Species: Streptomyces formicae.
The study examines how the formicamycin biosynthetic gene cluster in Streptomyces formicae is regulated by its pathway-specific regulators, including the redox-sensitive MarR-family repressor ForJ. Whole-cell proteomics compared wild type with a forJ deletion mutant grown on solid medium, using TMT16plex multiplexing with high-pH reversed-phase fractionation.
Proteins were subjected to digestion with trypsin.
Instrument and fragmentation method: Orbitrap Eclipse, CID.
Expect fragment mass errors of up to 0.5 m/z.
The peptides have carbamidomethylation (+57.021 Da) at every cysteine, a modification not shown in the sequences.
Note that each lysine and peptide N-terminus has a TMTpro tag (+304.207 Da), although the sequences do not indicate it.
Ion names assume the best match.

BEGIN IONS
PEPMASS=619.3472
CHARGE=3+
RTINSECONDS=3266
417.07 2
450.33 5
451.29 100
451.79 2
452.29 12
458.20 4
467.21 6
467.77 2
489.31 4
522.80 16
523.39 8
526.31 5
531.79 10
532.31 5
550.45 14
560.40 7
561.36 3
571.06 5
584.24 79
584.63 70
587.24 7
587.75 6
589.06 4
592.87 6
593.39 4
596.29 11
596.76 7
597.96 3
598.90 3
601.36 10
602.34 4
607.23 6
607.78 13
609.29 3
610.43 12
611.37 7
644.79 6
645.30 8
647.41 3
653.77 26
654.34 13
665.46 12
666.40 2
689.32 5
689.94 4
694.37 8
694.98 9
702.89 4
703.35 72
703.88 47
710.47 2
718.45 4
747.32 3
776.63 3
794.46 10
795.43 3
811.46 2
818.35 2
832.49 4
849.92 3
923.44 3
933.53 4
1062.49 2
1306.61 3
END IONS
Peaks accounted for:
  451.29 y1
  703.35 b11++
  653.77 b10++
  522.80 b8-H2O++
  550.45 y2
  665.46 y3
  596.29 b9++ or y8-H2O++
  531.79 b8++
  794.46 y4
  645.30 b10-H2O++ or b10-NH3++
  694.37 b11-H2O++
  560.40 b3
  489.31 b2
  718.45 b5
  832.49 b6
  933.53 b7
  1306.61 b10
  561.36 b3 iso1
  923.44 y5
  795.43 y4 iso1
  666.40 y3 iso1
Shortlist:
- AIASANTEEDVK, 0.99
Modifications: only the fixed ones | Elemental formula: C67[13C]14H136N16[15N]4O28 | Monoisotopic mass: 1855.0184 Da | Explained intensity: 44% | Cleavages seen: 9 of 11 | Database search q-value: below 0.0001 | Protein match: Transcription-repair-coupling factor (mfd, A0A291QA05) | Protein positions: 1055-1066 | Organism: Streptomyces formicae | Precursor neutral mass: 1855.020 Da | Residues the ladder does not order: A1-I2, S4-A5